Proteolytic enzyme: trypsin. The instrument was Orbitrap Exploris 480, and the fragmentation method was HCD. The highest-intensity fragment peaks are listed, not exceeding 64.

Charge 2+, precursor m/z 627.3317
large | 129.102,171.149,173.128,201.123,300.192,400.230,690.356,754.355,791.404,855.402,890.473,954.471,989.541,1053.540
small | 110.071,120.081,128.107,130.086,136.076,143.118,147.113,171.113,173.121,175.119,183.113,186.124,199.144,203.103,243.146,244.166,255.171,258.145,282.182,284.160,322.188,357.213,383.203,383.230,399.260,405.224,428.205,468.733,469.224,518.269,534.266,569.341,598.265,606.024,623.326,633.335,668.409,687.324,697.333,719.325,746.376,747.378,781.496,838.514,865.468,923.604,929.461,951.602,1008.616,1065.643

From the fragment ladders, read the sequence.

Precursor neutral mass is 1252.649 Da (m/z 627.3317, charge state 2+).

For the y series, read from the C-terminus and start from water plus a proton (19.018):
y1 175.119: +156.101 = R
y2 322.188: +147.069 = F
y3 469.224: +147.036 = M(+15.99)
y4 598.265: +129.041 = E
y5 697.333: +99.068 = V
y6 754.355: +57.022 = G
y7 855.402: +101.047 = T
y8 954.471: +99.069 = V
y9 1053.540: +99.069 = V
Delta (MH+ - last y): 200.12 = maybe L/I + S, or T + V; order not shown

With a proton (1.007) as the starting point, the b ladder from the N-terminus reads:
b2 201.123: +200.116 = maybe L/I + S, or T + V; order not shown
b3 300.192: +99.069 = V
b4 399.260: +99.068 = V

That gives <200.116>VVTGVEM[+15.9949]FR; these steps do not settle the rest.

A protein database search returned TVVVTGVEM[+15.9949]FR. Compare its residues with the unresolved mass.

Gap 200.116 -> TV (200.116)
Its calculated mass is 1252.649 Da, and the precursor gives 1252.649.

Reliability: 99%
Annotated peaks: 120.08 immonium F, 171.15 internal-VV-CO, 173.13 a2, 175.12 y1, 183.11 b2-H2O, 199.14 internal-VV, 201.12 b2, 258.15 internal-VTG, 282.18 b3-H2O, 300.19 b3, 322.19 y2, 357.21 internal-VVTG, 399.26 b4, 405.22 y3-CH4SO, 428.21 y7++, 468.73 y8-H2O++, 469.22 y3, 518.27 y9-H2O++, 534.27 y4-CH4SO, 598.27 y4, 633.34 y5-CH4SO, 690.36 y6-CH4SO, 697.33 y5, 754.36 y6, 791.40 y7-CH4SO, 855.40 y7, 890.47 y8-CH4SO, 954.47 y8, 989.54 y9-CH4SO, 1053.54 y9